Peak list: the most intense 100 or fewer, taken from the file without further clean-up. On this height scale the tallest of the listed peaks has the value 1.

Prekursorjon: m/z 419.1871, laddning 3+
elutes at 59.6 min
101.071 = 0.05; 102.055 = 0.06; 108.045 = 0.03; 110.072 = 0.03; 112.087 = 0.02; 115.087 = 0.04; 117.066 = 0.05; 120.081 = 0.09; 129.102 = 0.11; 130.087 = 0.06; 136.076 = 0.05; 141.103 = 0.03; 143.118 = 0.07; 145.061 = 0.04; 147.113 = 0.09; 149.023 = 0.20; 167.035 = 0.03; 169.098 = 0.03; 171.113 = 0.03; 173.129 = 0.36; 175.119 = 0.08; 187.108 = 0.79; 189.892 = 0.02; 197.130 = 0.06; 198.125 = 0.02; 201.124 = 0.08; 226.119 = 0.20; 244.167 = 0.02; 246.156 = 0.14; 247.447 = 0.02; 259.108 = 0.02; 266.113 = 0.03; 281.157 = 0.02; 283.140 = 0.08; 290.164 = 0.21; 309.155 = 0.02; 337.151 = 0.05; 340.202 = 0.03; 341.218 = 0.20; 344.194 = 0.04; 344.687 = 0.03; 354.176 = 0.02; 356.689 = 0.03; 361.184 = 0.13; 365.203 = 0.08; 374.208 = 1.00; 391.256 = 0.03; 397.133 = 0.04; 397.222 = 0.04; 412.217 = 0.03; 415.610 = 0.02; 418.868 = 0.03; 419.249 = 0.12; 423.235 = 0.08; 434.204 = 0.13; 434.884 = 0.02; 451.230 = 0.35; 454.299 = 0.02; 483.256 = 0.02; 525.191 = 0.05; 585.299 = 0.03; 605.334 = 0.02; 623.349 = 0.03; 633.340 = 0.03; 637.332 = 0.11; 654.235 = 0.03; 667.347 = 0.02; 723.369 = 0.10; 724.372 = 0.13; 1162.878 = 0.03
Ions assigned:
101.071 → imm Q
102.055 → imm E
112.087 → imm R-NH3
117.066 → a2
145.061 → b2
175.119 → y1
246.156 → y2
361.184 → y3
397.133 → b4
525.191 → b5
585.299 → y5-NH3
654.235 → b6
Candidates, best first:
- SGLDQEQLDAR and an aluminium ion in place of three protons (+23.958 Da), position not fixed by the fragments (toss-up)

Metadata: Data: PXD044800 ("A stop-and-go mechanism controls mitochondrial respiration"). Sample species: Saccharomyces cerevisiae. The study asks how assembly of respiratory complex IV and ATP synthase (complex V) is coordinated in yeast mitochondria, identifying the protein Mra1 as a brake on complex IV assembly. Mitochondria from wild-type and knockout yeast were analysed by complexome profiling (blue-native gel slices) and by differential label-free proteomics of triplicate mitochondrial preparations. Sample conditions: material: mitochondria. Protein cleavage by trypsin. What were the spectra measured on? Orbitrap Exploris 480.